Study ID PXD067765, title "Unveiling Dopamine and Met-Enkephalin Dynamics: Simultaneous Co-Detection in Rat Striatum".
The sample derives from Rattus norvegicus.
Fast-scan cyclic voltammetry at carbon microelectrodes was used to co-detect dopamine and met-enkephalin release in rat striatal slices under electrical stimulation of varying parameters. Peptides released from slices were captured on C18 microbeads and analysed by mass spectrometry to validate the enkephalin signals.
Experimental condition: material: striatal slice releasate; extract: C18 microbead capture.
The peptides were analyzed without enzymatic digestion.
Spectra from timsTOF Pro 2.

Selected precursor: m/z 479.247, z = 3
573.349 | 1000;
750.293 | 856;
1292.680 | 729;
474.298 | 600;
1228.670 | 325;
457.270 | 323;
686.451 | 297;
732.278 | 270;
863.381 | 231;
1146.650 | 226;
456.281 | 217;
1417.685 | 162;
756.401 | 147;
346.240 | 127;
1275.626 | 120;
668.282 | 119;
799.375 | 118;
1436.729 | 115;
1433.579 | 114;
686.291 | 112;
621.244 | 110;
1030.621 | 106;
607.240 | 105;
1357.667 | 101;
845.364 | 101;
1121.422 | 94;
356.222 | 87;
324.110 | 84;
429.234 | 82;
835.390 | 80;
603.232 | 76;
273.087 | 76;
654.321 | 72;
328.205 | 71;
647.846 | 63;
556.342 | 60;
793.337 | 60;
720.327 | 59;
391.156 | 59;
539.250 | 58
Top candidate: (+42.01)-TM(+15.99)DKSELVQKAK, probability 0.99
Modified residues: acetylation on the N-terminus and oxidation on M2
Elemental formula: C60H106N16O22S
Calculated mass: 1434.7388 Da
Cleavages seen: 7 of 11
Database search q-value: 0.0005
Residues the ladder does not order: M2-D3, K4-S5, K10-K12
Labelled peaks:
y3: 346.240
y4: 474.298
y6: 686.451
y9: 1030.621
y11: 1292.680
b5: 621.244
b6: 750.293
b7: 863.381
y4-NH3: 457.270
y5-NH3: 556.342
y11-CH4SO: 1228.670
y11-NH3: 1275.626
b2-H2O: 273.087
b5-H2O: 603.232
b6-CH4SO: 686.291
b6-H2O: 732.278
b7-CH4SO: 799.375
b7-H2O: 845.364
a7: 835.390
VQK internal: 356.222
M(+15.99)DK internal: 391.156
SELV internal: 429.234